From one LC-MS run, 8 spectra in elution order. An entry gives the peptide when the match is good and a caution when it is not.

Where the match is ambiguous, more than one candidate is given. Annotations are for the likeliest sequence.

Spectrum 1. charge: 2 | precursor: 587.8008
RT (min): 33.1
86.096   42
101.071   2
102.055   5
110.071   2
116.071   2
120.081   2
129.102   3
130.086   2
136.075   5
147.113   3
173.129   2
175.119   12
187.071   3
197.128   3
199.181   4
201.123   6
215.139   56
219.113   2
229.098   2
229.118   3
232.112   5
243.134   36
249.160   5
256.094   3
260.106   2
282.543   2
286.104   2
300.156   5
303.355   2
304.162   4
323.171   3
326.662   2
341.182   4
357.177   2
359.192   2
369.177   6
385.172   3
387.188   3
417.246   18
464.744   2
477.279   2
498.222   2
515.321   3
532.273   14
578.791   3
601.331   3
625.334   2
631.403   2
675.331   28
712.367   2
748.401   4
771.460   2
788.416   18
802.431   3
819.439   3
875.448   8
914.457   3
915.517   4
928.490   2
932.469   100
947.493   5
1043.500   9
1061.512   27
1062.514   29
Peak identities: no assignments
Peptide call: not identified
Observed mass: 1173.587 Da

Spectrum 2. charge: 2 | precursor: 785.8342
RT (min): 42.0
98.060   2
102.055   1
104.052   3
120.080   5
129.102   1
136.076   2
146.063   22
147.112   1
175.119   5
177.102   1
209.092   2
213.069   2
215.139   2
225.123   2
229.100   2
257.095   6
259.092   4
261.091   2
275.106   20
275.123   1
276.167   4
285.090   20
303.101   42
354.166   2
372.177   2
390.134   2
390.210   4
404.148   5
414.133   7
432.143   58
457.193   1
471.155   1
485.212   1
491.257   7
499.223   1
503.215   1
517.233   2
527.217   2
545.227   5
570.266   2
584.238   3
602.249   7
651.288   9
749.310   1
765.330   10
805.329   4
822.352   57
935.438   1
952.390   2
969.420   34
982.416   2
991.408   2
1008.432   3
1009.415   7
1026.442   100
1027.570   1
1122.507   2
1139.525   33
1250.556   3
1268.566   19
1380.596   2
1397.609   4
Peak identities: y_1 +R = 175.119 | y_2 +T = 276.167 | y_3 +N = 390.210 | y_4 +T = 491.257 | y_5 +C(+57.02) = 651.288 | y_6 +N = 765.330 | y_7 +G = 822.352 | y_8 +F = 969.420 | y_8^2+ = 485.212 | y_9 +G = 1026.442 | y_10 +L = 1139.525 | y_10^2+ = 570.266 | y_11 +E = 1268.566 | y_12 +E = 1397.609 | b_2 +(+42.01)-ME = 303.101 | b_3 +E = 432.143 | b_4 +L = 545.227 | b_5 +G = 602.249 | b_6 +F = 749.310 | y_7-17 = 805.329 | y_8-17 = 952.390 | y_9-18 = 1008.432 | y_9-17 = 1009.415 | y_10-17 = 1122.507 | y_11-18 = 1250.556 | y_12-17 = 1380.596 | b_2-18 = 285.090 | b_3-18 = 414.133 | b_4-18 = 527.217 | b_5-18 = 584.238 | a_1 = 146.063 | a_2 = 275.106 | a_3 = 404.148 | a_4 = 517.233 | internal EE = 259.092 | internal EEL-18 = 354.166 | internal EEL = 372.177 | imm. E = 102.055 | imm. M = 104.052 | imm. F = 120.080
Peptide call: (+42.01)-MEELGFGNC(+57.02)TNTR
Estimated confidence: 60%
Other candidates: none
Observed mass: 1569.654 Da

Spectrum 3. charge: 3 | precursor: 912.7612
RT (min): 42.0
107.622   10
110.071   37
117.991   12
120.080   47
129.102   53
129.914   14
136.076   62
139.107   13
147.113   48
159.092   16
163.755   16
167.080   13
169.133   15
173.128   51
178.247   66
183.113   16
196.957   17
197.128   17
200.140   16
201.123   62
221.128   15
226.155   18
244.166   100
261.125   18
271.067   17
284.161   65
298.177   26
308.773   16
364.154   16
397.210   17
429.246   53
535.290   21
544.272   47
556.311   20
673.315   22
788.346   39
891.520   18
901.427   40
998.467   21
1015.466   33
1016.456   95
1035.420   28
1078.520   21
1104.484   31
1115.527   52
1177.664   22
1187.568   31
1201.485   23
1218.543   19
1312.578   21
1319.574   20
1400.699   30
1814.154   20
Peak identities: y_1 +K = 147.113 | y_2 +P = 244.166 | y_4 +GQ = 429.246 | y_5 +N(+0.98) = 544.272 | y_6 +E = 673.315 | y_7 +D = 788.346 | y_8 +L = 901.427 | y_9 +D = 1016.456 | y_10 +V = 1115.527 | y_13 +LTA = 1400.699 | b_2 +IS = 201.123 | b_11 = 1104.484 | y_1-18 = 129.102 | y_2-18 = 226.155 | b_2-18 = 183.113 | b_3-18 = 284.161 | a_2 = 173.128 | imm. H = 110.071 | imm. F = 120.080
Peptide call: ISTFDSGSTHAMTLTAVDLDEN(+0.98)GQPK
Estimated confidence: 90%
Other candidates: none
Precursor error: +0.8 ppm | Observed mass: 2735.262 Da | Order not fixed by the main ion series: I1-S2, T3-A11, M12-T13, L14-A16, G23-Q24

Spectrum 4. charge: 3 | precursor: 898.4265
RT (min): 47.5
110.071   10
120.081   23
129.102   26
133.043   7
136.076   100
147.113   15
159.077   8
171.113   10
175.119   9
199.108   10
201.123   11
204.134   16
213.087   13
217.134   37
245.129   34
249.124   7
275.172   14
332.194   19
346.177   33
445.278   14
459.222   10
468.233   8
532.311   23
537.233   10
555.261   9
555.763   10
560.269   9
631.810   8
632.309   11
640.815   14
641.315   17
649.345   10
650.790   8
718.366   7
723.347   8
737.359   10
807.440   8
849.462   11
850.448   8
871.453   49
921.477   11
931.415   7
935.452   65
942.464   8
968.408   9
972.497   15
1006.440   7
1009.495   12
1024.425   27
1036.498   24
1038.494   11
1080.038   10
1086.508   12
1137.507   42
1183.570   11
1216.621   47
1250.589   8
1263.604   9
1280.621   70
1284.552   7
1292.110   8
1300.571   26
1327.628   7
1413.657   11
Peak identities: y_1 +K = 147.113 | y_3 +GA = 275.172 | y_5 +M(+15.99)D = 537.233 | y_7 +SI = 737.359 | y_9 +PT = 935.452 | y_9^2+ = 468.233 | y_10 +T = 1036.498 | y_11 +F = 1183.570 | y_12 +P = 1280.621 | y_12^2+ = 640.815 | b_2 +AS = 159.077 | b_5 +DGK = 459.222 | b_6 +T = 560.269 | b_10 = 1024.425 | b_11 +L = 1137.507 | b_12 +Y = 1300.571 | b_12^2+ = 650.790 | b_13 +I = 1413.657 | y_1-18 = 129.102 | y_2-17 = 201.123 | y_6-18 = 632.309 | y_9-64 = 871.453 | y_10-64 = 972.497 | y_12-64 = 1216.621 | y_12-17 = 1263.604 | y_12-18^2+ = 631.810 | internal GL = 171.113 | internal TP = 199.108 | internal PF-28 = 217.134 | internal PF = 245.129 | internal FT = 249.124 | internal PFT = 346.177 | imm. F = 120.081 | imm. Y = 136.076 | y_12^2+ iso1 = 641.315
Peptide call: ASDGKTN(+0.98)YEGLYIPFTPTSIM(+15.99)DGAK
Estimated confidence: 90%
Other candidates: none
Precursor error: -0.1 ppm | Observed mass: 2692.258 Da | Order not fixed by the main ion series: A1-S2, D3-K5, N7-G10, P17-T18, S19-I20, M21-D22, G23-A24

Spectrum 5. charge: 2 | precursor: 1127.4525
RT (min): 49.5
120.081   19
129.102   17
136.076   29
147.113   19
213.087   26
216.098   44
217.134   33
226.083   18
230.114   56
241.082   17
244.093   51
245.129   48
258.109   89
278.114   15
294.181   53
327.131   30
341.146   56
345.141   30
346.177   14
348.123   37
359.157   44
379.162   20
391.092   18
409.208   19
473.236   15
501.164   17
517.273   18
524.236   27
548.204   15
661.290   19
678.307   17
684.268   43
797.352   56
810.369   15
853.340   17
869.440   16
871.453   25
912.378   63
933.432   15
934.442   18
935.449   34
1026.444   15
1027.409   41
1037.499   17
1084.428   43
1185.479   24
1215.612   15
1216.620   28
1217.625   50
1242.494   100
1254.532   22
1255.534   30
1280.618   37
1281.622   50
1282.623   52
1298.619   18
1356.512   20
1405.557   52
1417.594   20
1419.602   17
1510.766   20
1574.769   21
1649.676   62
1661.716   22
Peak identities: y_1 +K = 147.113 | y_2 +F = 294.181 | y_3 +D = 409.208 | y_4 +D = 524.236 | y_5 +C(+57.02) = 684.268 | y_6 +I = 797.352 | y_7 +D = 912.378 | y_8 +D = 1027.409 | y_9 +G = 1084.428 | y_10 +T = 1185.479 | y_11 +G = 1242.494 | y_12 +Y = 1405.557 | y_14 +PF = 1649.676 | b_2 +NE(+14.02) = 258.109 | b_3 +T = 359.157 | y_1-18 = 129.102 | b_2-17 = 241.082 | b_3-18 = 341.146 | a_2 = 230.114 | internal DP = 213.087 | internal GTG = 216.098 | internal PF-28 = 217.134 | internal PF = 245.129 | internal TMD = 348.123 | internal YGTG = 379.162 | internal C(+57.02)DD = 391.092 | imm. F = 120.081 | imm. Y = 136.076
Peptide call: NE(+14.02)TMDPFYGTGDDIC(+57.02)DDFK
Estimated confidence: 85%
Other candidates: none
Precursor error: +1.2 ppm | Species: Prevotella intermedia | Observed mass: 2252.890 Da | Order not fixed by the main ion series: N1-E2, M4-D5, P6-F7

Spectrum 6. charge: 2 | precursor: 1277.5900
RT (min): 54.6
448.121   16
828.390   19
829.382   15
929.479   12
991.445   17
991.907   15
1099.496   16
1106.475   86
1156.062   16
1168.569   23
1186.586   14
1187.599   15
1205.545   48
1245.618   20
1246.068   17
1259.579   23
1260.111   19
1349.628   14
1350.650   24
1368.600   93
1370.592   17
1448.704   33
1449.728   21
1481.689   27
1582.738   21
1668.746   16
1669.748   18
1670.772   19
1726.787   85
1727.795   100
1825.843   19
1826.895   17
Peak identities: y_7 = 991.445 | y_8 +D = 1106.475 | y_9 +V = 1205.545 | y_10 +Y = 1368.600 | y_11 +L = 1481.689 | y_12 +T = 1582.738 | y_13 +S = 1669.748 | y_14 +G = 1726.787 | y_15 +V = 1825.843 | y_19^2+ = 1099.496 | y_20^2+ +I = 1156.062 | b_9 = 828.390 | b_13 = 1186.586 | b_14 +Y = 1349.628 | b_15 +V = 1448.704 | b_13-18 = 1168.569 | b_13 iso1 = 1187.599 | y_14 iso1 = 1727.795
Peptide call: DGAIFN(-17.03)GAVGSTLYVDEM(+15.99)ELYYK
Estimated confidence: 70%
Other candidates: none
Observed mass: 2553.165 Da

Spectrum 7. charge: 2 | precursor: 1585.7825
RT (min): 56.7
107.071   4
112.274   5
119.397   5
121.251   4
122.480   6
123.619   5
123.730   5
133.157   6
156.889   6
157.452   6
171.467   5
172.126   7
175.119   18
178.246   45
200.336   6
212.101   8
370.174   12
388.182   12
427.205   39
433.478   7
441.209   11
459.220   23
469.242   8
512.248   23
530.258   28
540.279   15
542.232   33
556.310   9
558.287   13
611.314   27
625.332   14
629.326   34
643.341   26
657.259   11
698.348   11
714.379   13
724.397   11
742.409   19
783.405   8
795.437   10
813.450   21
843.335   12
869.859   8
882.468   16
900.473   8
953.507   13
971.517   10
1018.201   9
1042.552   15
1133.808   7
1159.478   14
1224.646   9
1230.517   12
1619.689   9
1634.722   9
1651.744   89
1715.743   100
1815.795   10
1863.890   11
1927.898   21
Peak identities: y_1 +R = 175.119 | y_3 +HD = 427.205 | y_4 +D = 542.232 | y_5 +D = 657.259 | y_6 +W = 843.335 | y_9 +SQT = 1159.478 | y_10 +A = 1230.517 | y_14 = 1715.743 | y_16 +LV = 1927.898 | b_7 = 558.287 | b_8 +A = 629.326 | b_9 +I = 742.409 | b_10 +A = 813.450 | b_11 +S = 900.473 | b_12 +A = 971.517 | b_13 +A = 1042.552 | y_14-64 = 1651.744 | y_16-64 = 1863.890 | b_6-18 = 469.242 | b_7-18 = 540.279 | b_8-18 = 611.314 | b_9-18 = 724.397 | b_10-18 = 795.437 | b_11-18 = 882.468 | b_12-18 = 953.507 | internal ASQT = 388.182
Peptide call: VSGTAAAAIASAASILVPIQM(+15.99)ASQTWDDHDR via the M+1 peak
Estimated confidence: 95%
Other candidates: none
Observed mass: 3169.550 Da (M+1 peak) | Order not fixed by the main ion series: V1-A7, S14-I15, L16-V17, P18-M21, S23-T25, H29-D30

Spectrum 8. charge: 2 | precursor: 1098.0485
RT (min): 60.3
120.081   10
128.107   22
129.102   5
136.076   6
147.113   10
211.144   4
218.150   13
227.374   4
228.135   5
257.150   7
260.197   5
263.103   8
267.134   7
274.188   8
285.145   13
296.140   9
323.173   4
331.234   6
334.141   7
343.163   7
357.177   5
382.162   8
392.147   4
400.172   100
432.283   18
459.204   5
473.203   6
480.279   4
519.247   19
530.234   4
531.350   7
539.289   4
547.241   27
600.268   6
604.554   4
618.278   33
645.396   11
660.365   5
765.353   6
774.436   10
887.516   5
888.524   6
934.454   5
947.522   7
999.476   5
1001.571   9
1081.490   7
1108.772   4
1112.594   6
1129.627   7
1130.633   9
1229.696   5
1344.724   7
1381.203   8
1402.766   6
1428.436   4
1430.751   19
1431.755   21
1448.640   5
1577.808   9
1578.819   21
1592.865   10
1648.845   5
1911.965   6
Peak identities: y_1 +K = 147.113 | y_2 +A = 218.150 | y_3 +I = 331.234 | y_4 +T = 432.283 | y_5 +V = 531.350 | y_6 +N = 645.396 | y_7 +E = 774.436 | y_8 +L = 887.516 | y_9 +N = 1001.571 | y_10 +Q = 1129.627 | y_13 +SDV = 1430.751 | y_14 +F = 1577.808 | y_15 +A = 1648.845 | b_2 +(+42.01)-IE = 285.145 | b_3 +D = 400.172 | b_4 +F = 547.241 | b_5 +A = 618.278 | b_6 +F = 765.353 | y_1-18 = 129.102 | y_10-17 = 1112.594 | b_2-18 = 267.134 | b_3-18 = 382.162 | b_5-18 = 600.268 | a_1 = 128.107 | a_2 = 257.150 | a_4 = 519.247 | internal VQ = 228.135 | internal DF = 263.103 | internal DFA = 334.141 | internal DVQ = 343.163 | internal NLE = 357.177 | internal EDF = 392.147 | imm. F = 120.081 | y_10 iso1 = 1130.633 | y_13 iso1 = 1431.755
Peptide call: (+42.01)-IEDFAFSDVQNLENVTIAK
Estimated confidence: 80%
Other candidates: none
Observed mass: 2194.082 Da

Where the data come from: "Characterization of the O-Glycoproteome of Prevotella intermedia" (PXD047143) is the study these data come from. Sample from Prevotella intermedia ATCC 25611 = DSM 20706. Sample conditions: strain: ATCC 25611. Digestion protease: trypsin. Data were collected on Orbitrap Fusion Lumos.